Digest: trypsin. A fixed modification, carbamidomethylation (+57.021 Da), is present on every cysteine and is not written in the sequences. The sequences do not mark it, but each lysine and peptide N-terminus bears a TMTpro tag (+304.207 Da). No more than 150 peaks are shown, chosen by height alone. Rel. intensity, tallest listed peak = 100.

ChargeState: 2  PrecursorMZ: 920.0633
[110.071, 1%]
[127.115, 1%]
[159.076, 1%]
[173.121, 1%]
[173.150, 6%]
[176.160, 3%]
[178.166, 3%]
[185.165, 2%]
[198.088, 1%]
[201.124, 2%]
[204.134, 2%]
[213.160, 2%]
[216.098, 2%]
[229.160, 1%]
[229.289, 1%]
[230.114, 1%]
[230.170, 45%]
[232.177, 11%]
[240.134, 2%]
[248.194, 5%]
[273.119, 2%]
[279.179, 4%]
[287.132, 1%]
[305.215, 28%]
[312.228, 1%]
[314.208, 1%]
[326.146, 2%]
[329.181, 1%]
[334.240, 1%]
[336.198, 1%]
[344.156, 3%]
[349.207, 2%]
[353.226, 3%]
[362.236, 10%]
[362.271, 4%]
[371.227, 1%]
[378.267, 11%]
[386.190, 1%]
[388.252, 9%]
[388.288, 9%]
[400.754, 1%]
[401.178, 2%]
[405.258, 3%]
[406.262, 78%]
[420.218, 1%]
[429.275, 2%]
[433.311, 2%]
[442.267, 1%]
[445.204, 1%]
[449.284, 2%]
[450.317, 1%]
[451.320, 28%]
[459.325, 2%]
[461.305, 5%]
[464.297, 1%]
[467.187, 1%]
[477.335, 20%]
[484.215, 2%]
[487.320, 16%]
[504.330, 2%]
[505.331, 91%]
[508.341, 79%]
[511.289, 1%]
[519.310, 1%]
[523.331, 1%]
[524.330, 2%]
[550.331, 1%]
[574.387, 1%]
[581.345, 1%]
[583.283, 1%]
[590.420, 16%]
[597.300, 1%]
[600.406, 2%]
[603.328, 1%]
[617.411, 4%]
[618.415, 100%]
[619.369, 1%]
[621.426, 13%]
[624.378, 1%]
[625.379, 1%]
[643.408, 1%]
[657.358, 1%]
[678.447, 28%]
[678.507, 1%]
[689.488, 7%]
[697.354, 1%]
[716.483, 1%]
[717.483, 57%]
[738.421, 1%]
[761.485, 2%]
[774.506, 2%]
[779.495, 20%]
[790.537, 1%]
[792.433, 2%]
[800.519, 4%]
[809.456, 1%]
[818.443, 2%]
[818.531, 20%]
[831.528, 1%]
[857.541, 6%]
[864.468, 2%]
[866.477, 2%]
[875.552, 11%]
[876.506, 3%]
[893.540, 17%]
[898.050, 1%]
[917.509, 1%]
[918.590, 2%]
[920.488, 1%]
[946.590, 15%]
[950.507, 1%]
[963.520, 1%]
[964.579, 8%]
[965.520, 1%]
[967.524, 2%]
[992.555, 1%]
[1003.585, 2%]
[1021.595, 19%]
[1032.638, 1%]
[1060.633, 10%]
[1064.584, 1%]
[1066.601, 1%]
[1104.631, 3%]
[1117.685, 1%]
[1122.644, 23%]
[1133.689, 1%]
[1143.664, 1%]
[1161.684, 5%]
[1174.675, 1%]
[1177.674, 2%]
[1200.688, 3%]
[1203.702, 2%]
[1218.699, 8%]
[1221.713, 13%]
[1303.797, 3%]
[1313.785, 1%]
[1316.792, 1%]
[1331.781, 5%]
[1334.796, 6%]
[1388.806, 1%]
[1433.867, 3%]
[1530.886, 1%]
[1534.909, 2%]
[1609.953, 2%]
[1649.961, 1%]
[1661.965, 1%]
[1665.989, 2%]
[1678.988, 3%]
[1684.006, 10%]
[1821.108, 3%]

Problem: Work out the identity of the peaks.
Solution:
| m/z | ion |
|---|---|
| 451.320 | y1 |
| 508.341 | y2 |
| 621.426 | y3 |
| 678.447 | y4 |
| 779.495 | y5 |
| 893.540 | y6 |
| 964.579 | y7 |
| 1021.595 | y8 |
| 1122.644 | y9 |
| 1221.713 | y10 |
| 1334.796 | y11 |
| 1433.867 | y12 |
| 406.262 | b1 |
| 505.331 | b2 |
| 618.415 | b3 |
| 717.483 | b4 |
| 818.531 | b5 |
| 875.552 | b6 |
| 946.590 | b7 |
| 1060.633 | b8 |
| 1161.684 | b9 |
| 1218.699 | b10 |
| 1331.781 | b11 |
| 1388.806 | b12 |
| 433.311 | y1-H2O |
| 761.485 | y5-H2O |
| 876.506 | y6-NH3 |
| 1003.585 | y8-H2O |
| 1104.631 | y9-H2O |
| 1203.702 | y10-H2O |
| 1316.792 | y11-H2O |
| 487.320 | b2-H2O |
| 600.406 | b3-H2O |
| 800.519 | b5-H2O |
| 857.541 | b6-H2O |
| 1143.664 | b9-H2O |
| 1200.688 | b10-H2O |
| 1313.785 | b11-H2O |
| 378.267 | a1 |
| 477.335 | a2 |
| 590.420 | a3 |
| 689.488 | a4 |
| 790.537 | a5 |
| 918.590 | a7 |
| 1032.638 | a8 |
| 1133.689 | a9 |
| 1303.797 | a11 |
| 159.076 | internal TG |
| 185.165 | internal VI-CO |
| 198.088 | internal NT-H2O |
| 201.124 | internal VT |
| 213.160 | internal VI |
| 216.098 | internal NT |
| 230.114 | internal TGA |
| 273.119 | internal NTG |
| 312.228 | internal VIV |
| 314.208 | internal IVT |
| 329.181 | internal VTGA |
| 344.156 | internal TGAN |
| 371.227 | internal IVTG |
| 305.215 | cleaved tag |

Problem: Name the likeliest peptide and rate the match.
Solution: TVIVTGANTGIGK - 99%

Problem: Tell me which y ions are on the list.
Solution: y1, y2, y3, y4, y5, y6, y7, y8, y9, y10, y11 and y12.